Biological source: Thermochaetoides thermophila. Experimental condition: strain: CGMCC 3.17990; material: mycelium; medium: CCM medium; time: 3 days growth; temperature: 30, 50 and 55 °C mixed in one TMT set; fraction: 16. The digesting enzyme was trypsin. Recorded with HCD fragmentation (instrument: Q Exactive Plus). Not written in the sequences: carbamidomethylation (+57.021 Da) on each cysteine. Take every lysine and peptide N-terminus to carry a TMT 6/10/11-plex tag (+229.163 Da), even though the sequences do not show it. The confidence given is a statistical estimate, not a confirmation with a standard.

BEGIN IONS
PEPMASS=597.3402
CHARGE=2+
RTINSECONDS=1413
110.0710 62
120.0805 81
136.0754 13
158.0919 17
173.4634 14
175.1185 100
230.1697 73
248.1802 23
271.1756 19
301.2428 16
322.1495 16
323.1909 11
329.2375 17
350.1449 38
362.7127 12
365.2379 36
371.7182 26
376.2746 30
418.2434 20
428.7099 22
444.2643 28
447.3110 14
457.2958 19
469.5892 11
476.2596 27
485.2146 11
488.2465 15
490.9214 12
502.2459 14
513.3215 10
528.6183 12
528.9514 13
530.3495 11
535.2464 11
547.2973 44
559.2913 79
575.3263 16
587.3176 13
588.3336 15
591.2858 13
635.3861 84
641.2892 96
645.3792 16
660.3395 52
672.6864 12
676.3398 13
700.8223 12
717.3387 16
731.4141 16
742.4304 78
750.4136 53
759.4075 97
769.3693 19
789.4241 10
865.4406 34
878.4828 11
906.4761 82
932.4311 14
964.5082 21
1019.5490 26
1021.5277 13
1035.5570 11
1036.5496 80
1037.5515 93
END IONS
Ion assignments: 120.0805 = imm(F), 158.0919 = y1-17, 175.1185 = y1, 230.1697 = tag ion, 271.1756 = y2-17, 301.2428 = a1, 329.2375 = b1, 418.2434 = y3-17, 444.2643 = b2, 559.2913 = b3, 588.3336 = prec-18^2+, 635.3861 = y5, 660.3395 = b4, 731.4141 = a5, 750.4136 = y6, 759.4075 = b5, 865.4406 = y7, 878.4828 = a6, 906.4761 = b6
Suggested sequence: VN(+0.98)DTVFLR
Estimated confidence: very high, 99%
Could also be: -
Mods: deamidation on N2 | Monoisotopic mass: 1192.6655 Da | Cleavages seen: 7 of 7 | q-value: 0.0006 | Protein's organism: Chaetomium thermophilum | Precursor neutral mass: 1192.666 Da | Residues whose order the peaks leave open: none